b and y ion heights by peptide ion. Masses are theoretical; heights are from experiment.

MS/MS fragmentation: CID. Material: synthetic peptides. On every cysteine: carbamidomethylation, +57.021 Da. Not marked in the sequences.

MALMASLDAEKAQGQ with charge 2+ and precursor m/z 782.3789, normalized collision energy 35
316.169 4 b3
332.156 3 y3
403.194 3 y4
423.701 2 y8(2+)
447.209 2 b4
518.247 7 b5
523.759 4 y10(2+)
531.289 10 y5
559.278 1 y11(2+)
581.286 3 b11(2+)
605.279 8 b6
616.804 9 b12(2+)
624.798 4 y12(2+)
660.331 11 y6
680.834 61 b13(2+)
709.344 100 b14(2+)
716.859 7 y14(2+)
718.363 20 b7
731.368 12 y7
833.390 9 b8
846.395 15 y8
904.427 6 b9
959.479 10 y9
1033.469 17 b10
1046.511 13 y10
1117.548 6 y11
1161.564 11 b11
1232.601 15 b12
1248.589 3 y12
1360.660 14 b13
1361.673 6 y13
1417.681 23 b14

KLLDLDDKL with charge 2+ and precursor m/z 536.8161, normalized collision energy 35
242.186 10 b2
260.197 23 y2
292.194 1 b5(2+)
355.270 17 b3
375.224 61 y3
407.221 2 b7(2+)
470.297 42 b4
471.269 34 b8(2+)
472.769 12 y8(2+)
490.251 15 y4
583.381 21 b5
603.335 31 y5
698.408 100 b6
718.362 23 y6
813.435 57 b7
831.446 47 y7
941.530 23 b8
944.530 46 y8

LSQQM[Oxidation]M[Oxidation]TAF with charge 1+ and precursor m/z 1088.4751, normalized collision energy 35
457.241 2 b4
604.276 6 b5
632.242 10 y5
751.311 11 b6
760.300 9 y6
852.359 18 b7
888.359 34 y7
923.396 100 b8
975.391 3 y8

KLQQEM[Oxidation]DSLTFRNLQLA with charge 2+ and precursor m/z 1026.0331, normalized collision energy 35
370.245 3 b3
444.282 2 y4
488.724 2 b8(2+)
538.317 2 y9(2+)
545.266 3 b9(2+)
558.325 4 y5
595.790 2 b10(2+)
627.346 6 b5
669.324 4 b11(2+)
712.864 2 y12(2+)
714.426 17 y6
747.375 4 b12(2+)
774.381 5 b6
777.385 4 y13(2+)
804.396 9 b13(2+)
841.414 4 y14(2+)
861.494 37 y7
889.408 59 b7
905.444 7 y15(2+)
924.967 51 b15(2+)
961.986 24 y16(2+)
962.542 38 y8
976.440 13 b8
981.509 100 b16(2+)
1075.626 8 y9
1089.525 7 b9
1162.658 82 y10
1190.572 7 b10
1277.685 11 y11
1337.641 4 b11
1424.720 9 y12
1493.742 5 b12
1553.763 5 y13
1607.785 4 b13
1681.821 4 y14
1720.869 4 b14

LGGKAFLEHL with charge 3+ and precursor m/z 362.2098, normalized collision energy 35
132.102 2 y1
171.113 3 b2
269.161 2 y2
287.671 2 b6(2+)
344.213 7 b7(2+)
356.229 13 b4
398.203 3 y3
457.758 18 y8(2+)
477.264 13 b9(2+)
486.269 100 y9(2+)
511.287 13 y4
574.335 1 b6
729.393 1 y6

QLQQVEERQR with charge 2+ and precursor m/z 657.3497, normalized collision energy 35
303.178 40 y2
459.279 80 y3
536.778 20 y8(2+)
570.294 20 b9(2+)
588.321 100 y4
593.320 20 y9(2+)
1139.580 40 b9

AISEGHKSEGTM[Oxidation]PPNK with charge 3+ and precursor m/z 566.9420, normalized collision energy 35
185.128 3 b2
455.261 4 y4
470.230 4 b9(2+)
549.265 2 b11(2+)
552.771 3 y10(2+)
595.283 1 b6
602.297 2 y5
621.301 3 y11(2+)
622.782 2 b12(2+)
649.812 8 y12(2+)
703.344 1 y6
714.333 7 y13(2+)
723.378 2 b7
757.849 100 y14(2+)
760.366 6 y7
776.857 2 b15(2+)
889.408 1 y8
976.440 2 y9

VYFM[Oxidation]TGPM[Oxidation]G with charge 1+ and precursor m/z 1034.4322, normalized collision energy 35
320.127 35 y3
377.149 17 y4
410.207 4 b3
478.197 84 y5
557.243 14 b4
625.232 40 y6
658.291 21 b5
715.312 45 b6
772.300 100 y7
812.365 1 b7
935.364 5 y8
959.400 28 b8

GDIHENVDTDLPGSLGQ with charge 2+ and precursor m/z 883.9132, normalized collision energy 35
461.235 1 y5
552.241 2 b5
558.288 86 y6
653.799 1 b12(2+)
666.284 4 b6
671.372 13 y7
682.310 11 b13(2+)
725.826 1 b14(2+)
765.353 11 b7
782.368 3 b15(2+)
786.399 2 y8
797.889 3 y15(2+)
981.427 5 b9
1002.474 5 y10
1096.454 14 b10
1101.542 1 y11
1209.538 100 b11
1306.591 3 b12
1363.612 2 b13

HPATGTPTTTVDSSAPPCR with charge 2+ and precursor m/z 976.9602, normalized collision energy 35
407.204 4 b4
432.202 2 y3
464.225 3 b5
529.255 43 y4
565.273 4 b6
595.777 1 y11(2+)
600.292 8 y5
633.802 2 b13(2+)
687.324 2 y6
694.827 7 y13(2+)
712.836 2 b15(2+)
761.363 1 b16(2+)
763.373 2 b8
773.862 7 y15(2+)
774.356 75 y7
824.386 5 y16(2+)
859.904 10 y17(2+)
864.421 4 b9
889.383 10 y8
889.904 6 b18(2+)
908.431 100 y18(2+)
988.452 6 y9
1064.537 5 b11
1089.499 5 y10
1179.564 24 b12
1190.547 12 y11
1291.595 5 y12
1388.647 50 y13
1424.665 10 b15
1489.695 7 y14
1546.717 6 y15
1647.764 28 y16
1718.801 71 y17

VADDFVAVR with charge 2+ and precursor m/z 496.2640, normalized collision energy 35
171.113 22 b2
175.119 17 y1
274.187 18 y2
286.140 13 b3
345.224 45 y3
353.698 1 y6(2+)
401.167 18 b4
411.211 4 y7(2+)
444.293 49 y4
446.730 7 y8(2+)
548.235 21 b5
591.361 28 y5
647.304 19 b6
706.388 20 y6
718.341 18 b7
817.409 11 b8
821.415 100 y7
892.452 17 y8